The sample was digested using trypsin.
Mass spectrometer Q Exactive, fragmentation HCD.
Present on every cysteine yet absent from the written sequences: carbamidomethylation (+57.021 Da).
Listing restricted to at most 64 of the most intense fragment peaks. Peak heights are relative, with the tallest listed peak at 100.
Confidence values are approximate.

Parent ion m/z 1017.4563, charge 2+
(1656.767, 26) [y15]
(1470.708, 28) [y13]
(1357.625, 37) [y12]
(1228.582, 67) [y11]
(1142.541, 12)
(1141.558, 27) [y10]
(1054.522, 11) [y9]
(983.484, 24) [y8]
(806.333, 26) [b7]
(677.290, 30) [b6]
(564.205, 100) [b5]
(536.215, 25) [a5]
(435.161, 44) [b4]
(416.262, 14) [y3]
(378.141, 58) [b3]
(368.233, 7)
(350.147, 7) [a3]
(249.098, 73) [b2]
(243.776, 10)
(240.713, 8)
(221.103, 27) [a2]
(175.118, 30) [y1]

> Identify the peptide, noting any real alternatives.
(-17.03)-QHEGELESSASSTYELQR
Confidence: very strong
Close rivals: none

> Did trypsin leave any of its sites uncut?
Count: 0.

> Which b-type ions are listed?
b2, b3, b4, b5, b6 and b7.

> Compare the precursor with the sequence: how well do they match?
That is an error of +0.3 ppm, since the calculated m/z is 1017.4560.

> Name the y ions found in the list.
y1, y3, y8, y9, y10, y11, y12, y13 and y15.